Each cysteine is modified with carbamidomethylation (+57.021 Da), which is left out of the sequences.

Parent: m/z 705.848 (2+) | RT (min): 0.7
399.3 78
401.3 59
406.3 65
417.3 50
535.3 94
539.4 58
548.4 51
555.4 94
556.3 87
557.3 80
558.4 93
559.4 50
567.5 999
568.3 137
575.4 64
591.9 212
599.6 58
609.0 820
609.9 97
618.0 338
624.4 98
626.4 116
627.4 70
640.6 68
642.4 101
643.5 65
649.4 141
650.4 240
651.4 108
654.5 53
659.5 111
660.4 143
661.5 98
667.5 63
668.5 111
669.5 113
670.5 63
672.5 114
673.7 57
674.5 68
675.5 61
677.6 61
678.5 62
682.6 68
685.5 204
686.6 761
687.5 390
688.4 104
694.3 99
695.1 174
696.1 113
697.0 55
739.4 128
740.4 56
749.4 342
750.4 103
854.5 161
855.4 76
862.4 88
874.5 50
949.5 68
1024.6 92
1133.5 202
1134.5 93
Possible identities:
  IN(+0.98)SAGLDLANEHR	98%
PTMs: deamidation on N2; Formula: C58H95N19O22; Monoisotopic mass: 1409.6899 Da; Matched intensity: 16%; Bonds covered: 8 of 12; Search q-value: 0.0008; Observed mass: 1409.681 Da
Peak labels:
m/z 555.4: y4
m/z 626.4: y5 +A
m/z 739.4: y6 +L
m/z 854.5: y7 +D
m/z 1024.6: y9 +GL
m/z 548.4: y10(2+) +A
m/z 591.9: y11(2+) +S
m/z 649.4: y12(2+) +N(+0.98)
m/z 672.5: b7
m/z 949.5: y8-18
m/z 539.4: b6-18
m/z 654.5: b7-18
m/z 673.7: b7+i
m/z 740.4: y6+i
m/z 855.4: y7+i

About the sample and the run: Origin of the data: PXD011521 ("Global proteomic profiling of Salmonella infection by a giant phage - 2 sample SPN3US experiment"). Protease: trypsin. Instrument: LTQ Orbitrap Velos. Fragment tolerance: 0.5 m/z.